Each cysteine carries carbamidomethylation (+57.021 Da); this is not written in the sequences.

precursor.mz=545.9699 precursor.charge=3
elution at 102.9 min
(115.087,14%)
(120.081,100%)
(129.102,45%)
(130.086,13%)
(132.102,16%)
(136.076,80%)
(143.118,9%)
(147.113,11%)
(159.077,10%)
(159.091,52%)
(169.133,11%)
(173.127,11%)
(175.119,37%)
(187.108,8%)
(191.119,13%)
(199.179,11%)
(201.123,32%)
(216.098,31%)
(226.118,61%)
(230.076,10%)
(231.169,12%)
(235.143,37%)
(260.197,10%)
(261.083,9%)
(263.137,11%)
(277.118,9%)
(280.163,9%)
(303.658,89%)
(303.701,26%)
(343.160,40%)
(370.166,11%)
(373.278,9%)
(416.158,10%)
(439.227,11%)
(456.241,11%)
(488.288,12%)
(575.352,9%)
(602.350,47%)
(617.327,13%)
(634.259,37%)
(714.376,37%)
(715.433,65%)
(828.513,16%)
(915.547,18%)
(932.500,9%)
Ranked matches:
#1 VYSQATASILNDLLK (99%)
Molecular formula: C73H122N18O24
Error: -0.0 ppm
Matched intensity: 36%
Bond coverage: 8 of 14
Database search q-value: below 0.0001
From protein: Penicillin-binding protein PBP1B (pbp1b, A0AAX1K2I8)
Location: 602-616
Taxon: Streptococcus mutans
Neutral mass: 1634.888 Da
Annotated peaks:
ion	m/z
y1-H2O	129.102
y1-NH3	130.086
immonium Y	136.076
y1	147.113
a2	235.143
y2	260.197
b2	263.137
int LND	343.160
y3	373.278
int ILND	456.241
y5	602.350
y6	715.433
y7	828.513
y8	915.547

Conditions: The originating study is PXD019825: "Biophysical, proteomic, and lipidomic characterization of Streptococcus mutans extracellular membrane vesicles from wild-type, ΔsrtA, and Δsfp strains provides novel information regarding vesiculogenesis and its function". The sample comes from Streptococcus mutans serotype C. Sample conditions: material: cytoplasmic membrane; medium: Terleckyj defined medium; genotype: wild type. Protein digestion was performed with trypsin. For these measurements the instrument was Q Exactive HF.